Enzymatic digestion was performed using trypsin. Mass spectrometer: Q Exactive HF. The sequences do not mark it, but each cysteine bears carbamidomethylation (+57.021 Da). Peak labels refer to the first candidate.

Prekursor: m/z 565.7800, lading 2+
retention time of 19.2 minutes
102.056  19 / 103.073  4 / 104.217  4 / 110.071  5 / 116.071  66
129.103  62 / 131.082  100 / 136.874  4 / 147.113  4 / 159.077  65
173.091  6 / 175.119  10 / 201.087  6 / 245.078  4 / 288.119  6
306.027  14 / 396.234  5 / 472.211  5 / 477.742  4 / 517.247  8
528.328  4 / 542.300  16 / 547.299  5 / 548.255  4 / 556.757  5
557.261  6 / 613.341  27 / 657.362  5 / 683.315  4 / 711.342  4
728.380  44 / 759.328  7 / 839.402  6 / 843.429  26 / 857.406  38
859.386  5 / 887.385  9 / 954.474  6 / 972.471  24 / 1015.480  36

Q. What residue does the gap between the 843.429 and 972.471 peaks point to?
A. The gap equals 129.042 and corresponds to glutamate (E), which has a residue mass of 129.043.

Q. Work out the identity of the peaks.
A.
* 116.07 = y1
* 528.33 = y4
* 657.36 = y5
* 843.43 = y7
* 972.47 = y8
* 159.08 = b2
* 288.12 = b3
* 759.33 = b7
* 887.39 = b8
* 1015.48 = b9
* 954.47 = y8-H2O
* 477.74 = y8-H2O 2+
* 131.08 = a2
* 859.39 = a8
* 557.26 = precursor-NH3 2+
* 173.09 = internal AE-CO
* 201.09 = internal AE
* 245.08 = internal ED
* 102.06 = imm(E)

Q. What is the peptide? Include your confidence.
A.
  SAEDAERQKP 90%

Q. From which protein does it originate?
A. Protein DDI1 homolog 2 (DDI2, Q5TDH0), residues 390 to 399.

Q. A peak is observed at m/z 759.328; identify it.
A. Ion: b7. m/z: 759.328. Corresponds to the first 7 residues (SAEDAER), charge 1+.

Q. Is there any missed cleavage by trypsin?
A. It contains 1, located after R7.